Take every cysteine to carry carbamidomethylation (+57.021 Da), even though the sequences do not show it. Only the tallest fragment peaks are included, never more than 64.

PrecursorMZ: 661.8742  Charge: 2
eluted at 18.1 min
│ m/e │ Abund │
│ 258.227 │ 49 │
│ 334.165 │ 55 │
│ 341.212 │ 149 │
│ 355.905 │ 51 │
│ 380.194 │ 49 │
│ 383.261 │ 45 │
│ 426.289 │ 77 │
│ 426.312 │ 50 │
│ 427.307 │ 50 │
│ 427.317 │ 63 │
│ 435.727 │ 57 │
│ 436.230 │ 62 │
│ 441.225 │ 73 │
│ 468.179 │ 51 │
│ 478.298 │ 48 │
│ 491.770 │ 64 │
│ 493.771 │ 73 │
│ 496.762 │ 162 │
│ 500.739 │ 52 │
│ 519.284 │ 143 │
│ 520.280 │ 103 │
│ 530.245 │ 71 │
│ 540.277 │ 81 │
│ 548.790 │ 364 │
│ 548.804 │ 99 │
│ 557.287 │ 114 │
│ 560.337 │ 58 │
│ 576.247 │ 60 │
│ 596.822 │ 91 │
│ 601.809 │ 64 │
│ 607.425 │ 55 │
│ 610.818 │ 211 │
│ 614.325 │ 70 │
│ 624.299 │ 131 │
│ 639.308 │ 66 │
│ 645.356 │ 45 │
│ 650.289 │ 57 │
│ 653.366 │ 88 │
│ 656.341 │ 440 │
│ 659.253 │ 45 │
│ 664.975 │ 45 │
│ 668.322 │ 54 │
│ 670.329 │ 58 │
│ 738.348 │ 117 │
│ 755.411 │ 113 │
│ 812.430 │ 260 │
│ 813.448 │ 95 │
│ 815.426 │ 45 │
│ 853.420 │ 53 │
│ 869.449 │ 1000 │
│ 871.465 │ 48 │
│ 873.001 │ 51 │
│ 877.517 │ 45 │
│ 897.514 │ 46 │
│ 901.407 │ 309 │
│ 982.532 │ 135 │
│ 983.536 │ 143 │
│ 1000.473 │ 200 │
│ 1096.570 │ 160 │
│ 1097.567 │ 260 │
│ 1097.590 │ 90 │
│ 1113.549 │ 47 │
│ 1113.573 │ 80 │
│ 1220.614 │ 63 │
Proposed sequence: ILNLGGVHTTAAR
Match confidence: 0.99
Modified residues: none
Precursor mass error: -9.7 ppm
Cleavages seen: 7 of 12
Annotated peaks:
mz,ion
519.284,y5
656.341,y6
755.411,y7
812.430,y8
869.449,y9
982.532,y10
491.770,y10++
1096.570,y11
548.790,y11++
341.212,b3
639.308,y6-NH3
540.277,y11-NH3++
596.822,y12-NH3++
653.366,p-NH3++
983.536,y10 iso1

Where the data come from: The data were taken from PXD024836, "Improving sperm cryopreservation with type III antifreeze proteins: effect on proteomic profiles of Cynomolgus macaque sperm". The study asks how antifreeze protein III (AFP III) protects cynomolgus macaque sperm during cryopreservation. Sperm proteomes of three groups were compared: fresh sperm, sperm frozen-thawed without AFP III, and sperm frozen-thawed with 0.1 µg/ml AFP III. Conditions of this sample: organism: Macaca fascicularis; material: sperm. enzyme=trypsin. MS instrument: timsTOF Pro.